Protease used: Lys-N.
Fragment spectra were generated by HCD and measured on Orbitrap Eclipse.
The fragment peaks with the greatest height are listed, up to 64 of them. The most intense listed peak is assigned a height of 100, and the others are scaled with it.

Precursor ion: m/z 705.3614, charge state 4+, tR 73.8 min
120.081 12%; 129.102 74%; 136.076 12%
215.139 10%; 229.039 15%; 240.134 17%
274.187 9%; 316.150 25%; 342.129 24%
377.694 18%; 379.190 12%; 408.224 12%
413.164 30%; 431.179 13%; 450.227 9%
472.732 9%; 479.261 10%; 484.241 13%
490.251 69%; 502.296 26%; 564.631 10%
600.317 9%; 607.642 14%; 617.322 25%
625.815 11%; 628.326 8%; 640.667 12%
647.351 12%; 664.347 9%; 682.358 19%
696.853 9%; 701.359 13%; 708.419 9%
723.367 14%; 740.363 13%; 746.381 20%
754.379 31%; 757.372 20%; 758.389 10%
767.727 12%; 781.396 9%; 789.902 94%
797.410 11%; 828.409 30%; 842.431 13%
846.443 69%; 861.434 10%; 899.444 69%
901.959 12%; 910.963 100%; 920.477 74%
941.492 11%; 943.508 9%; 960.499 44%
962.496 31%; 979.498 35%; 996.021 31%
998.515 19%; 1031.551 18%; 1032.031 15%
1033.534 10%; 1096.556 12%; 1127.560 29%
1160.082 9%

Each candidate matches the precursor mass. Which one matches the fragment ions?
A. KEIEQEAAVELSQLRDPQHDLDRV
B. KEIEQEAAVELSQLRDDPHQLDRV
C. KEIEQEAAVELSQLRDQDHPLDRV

A (KEIEQEAAVELSQLRDPQHDLDRV).

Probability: 99%
Peak annotations: 240.134 -> b2-H2O; 274.187 -> y2; 377.694 -> y6^2; 379.190 -> b6^2; 450.227 -> b8^2; 490.251 -> y8^2; 502.296 -> y4; 564.631 -> y14^3; 607.642 -> y15^3; 617.322 -> y5; 625.815 -> y10^2; 628.326 -> b5; 640.667 -> y16^3; 664.347 -> b12^2; 682.358 -> y11^2; 746.381 -> y12^2; 754.379 -> y6; 757.372 -> b6; 781.396 -> y13-NH3^2; 789.902 -> y13^2; 828.409 -> b7; 846.443 -> y14^2; 899.444 -> b8; 901.959 -> y15-H2O^2; 910.963 -> y15^2; 920.477 -> b16^2; 960.499 -> y16^2; 979.498 -> y8; 996.021 -> y17^2; 998.515 -> b9; 1127.560 -> b10; 1160.082 -> y20^2